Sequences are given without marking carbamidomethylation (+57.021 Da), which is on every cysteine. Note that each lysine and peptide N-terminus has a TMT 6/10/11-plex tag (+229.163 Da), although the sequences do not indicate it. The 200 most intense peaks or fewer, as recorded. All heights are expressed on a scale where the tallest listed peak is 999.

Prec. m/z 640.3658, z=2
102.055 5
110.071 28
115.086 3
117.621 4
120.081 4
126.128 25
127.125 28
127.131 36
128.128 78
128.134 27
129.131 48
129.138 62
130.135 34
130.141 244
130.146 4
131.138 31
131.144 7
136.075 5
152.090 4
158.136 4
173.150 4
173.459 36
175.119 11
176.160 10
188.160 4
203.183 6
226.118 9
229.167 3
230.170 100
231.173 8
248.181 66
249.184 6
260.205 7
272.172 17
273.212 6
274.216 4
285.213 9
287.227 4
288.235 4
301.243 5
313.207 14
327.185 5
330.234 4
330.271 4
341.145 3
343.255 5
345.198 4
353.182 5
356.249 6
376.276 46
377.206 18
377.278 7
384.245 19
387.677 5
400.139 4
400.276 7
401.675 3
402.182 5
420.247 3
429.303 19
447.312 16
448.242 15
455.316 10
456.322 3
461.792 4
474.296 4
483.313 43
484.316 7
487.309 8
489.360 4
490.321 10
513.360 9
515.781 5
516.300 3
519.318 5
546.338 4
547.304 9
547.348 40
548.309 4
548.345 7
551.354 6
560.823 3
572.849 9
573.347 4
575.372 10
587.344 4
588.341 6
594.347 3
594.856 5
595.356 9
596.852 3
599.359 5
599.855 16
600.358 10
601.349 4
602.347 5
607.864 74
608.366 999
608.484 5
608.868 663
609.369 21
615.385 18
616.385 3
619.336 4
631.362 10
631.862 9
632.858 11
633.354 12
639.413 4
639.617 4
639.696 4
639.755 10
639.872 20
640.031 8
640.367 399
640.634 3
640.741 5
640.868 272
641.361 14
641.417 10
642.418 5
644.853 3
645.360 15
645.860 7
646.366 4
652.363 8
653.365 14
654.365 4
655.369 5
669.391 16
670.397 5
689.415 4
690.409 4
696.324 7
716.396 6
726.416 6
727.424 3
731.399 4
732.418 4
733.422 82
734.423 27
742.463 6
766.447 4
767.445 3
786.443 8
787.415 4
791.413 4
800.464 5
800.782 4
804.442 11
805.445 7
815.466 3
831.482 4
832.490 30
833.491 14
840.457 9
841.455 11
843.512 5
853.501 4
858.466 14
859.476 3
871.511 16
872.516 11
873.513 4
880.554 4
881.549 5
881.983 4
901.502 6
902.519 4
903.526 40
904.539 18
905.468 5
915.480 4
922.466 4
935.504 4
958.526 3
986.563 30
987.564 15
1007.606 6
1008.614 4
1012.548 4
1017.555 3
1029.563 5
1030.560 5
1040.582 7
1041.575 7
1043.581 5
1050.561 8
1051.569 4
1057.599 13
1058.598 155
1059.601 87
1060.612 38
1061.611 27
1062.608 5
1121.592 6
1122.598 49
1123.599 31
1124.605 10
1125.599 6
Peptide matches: {"M[+15.9949]AVWGNK": 0.90}
Calculated monoisotopic mass: 1278.7160 Da
Mass error: +0.8 ppm
Cleavages seen: 6 of 6
Peak assignments:
126.13 reporter
127.13 reporter
127.13 reporter
128.13 reporter
128.13 reporter
129.13 reporter
129.14 reporter
130.14 reporter
130.14 reporter
130.15 reporter
131.14 reporter
131.14 reporter
230.17 tag ion
231.17 tag ion 13C
376.28 y1
377.21 b1
377.28 y1 13C
384.25 b2-CH4SO
420.25 a2
448.24 b2
483.31 b3-CH4SO
484.32 b3-CH4SO 13C
490.32 y2
519.32 a3
547.30 b3
547.35 y3
548.31 b3 13C
608.37 prec-CH4SO++
608.87 prec-CH4SO++ 13C
609.37 prec-CH4SO++ 13C2
631.36 prec-H2O++
631.86 prec-H2O++ 13C
640.37 prec++
640.87 prec++ 13C
669.39 b4-CH4SO
670.40 b4-CH4SO 13C
716.40 y4-NH3
726.42 b5-CH4SO
727.42 b5-CH4SO 13C
733.42 y4
734.42 y4 13C
815.47 y5-NH3
832.49 y5
833.49 y5 13C
840.46 b6-CH4SO
903.53 y6

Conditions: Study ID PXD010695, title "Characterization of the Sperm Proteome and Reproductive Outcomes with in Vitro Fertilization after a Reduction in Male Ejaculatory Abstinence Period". Taxonomy: Homo sapiens. Digest: trypsin. Instrument = Orbitrap Fusion; fragmentation = HCD.